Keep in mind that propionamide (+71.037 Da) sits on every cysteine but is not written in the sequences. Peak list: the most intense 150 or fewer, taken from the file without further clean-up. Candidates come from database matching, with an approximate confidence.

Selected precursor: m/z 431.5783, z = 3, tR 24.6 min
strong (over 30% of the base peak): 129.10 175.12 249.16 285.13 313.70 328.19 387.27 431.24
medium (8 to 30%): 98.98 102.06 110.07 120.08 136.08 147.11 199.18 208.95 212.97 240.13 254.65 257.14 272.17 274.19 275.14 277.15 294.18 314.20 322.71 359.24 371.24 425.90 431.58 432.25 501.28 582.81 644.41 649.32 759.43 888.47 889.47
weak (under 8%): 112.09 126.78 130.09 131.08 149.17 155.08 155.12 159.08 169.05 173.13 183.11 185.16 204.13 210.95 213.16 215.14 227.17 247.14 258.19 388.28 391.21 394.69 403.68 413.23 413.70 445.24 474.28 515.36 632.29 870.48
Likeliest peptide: KYIEDEKLVR (99%)
Modifications: none | Elemental formula: C58H97N15O18 | Monoisotopic mass: 1291.7136 Da | Mass error: -0.4 ppm | Intensity explained: 35% | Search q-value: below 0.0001 | Protein match: Branched-chain alpha-ketoacid dehydrogenase kinase (BCKDK, Q2KJG8) | Location: 178-187 | Protein's organism: Bos taurus | Precursor neutral mass: 1291.713 Da
Assigned peaks: {"175.12": "y1", "274.19": "y2", "387.27": "y3", "515.36": "y4", "258.19": "y4++", "644.41": "y5", "322.71": "y5++", "759.43": "y6", "888.47": "y7", "501.28": "y8++", "582.81": "y9++", "649.32": "b5", "313.70": "y5-H2O++", "870.48": "y7-H2O", "275.14": "b2-NH3", "632.29": "b5-NH3", "425.90": "p-NH3+++", "431.58": "p+++", "102.06": "Imm-E", "112.09": "Imm-R-NH3", "136.08": "Imm-Y", "314.20": "y5-H2O++ isotope", "388.28": "y3 isotope", "889.47": "y7 isotope"}

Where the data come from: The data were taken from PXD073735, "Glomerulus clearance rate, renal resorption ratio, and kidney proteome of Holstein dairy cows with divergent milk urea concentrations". The sample originates from Bos taurus. Sample conditions: strain: German Holstein; material: kidney cortex and medulla; medium: total mixed ration, 15% crude protein. Proteolysis: trypsin. Spectrometer: Q Exactive HF.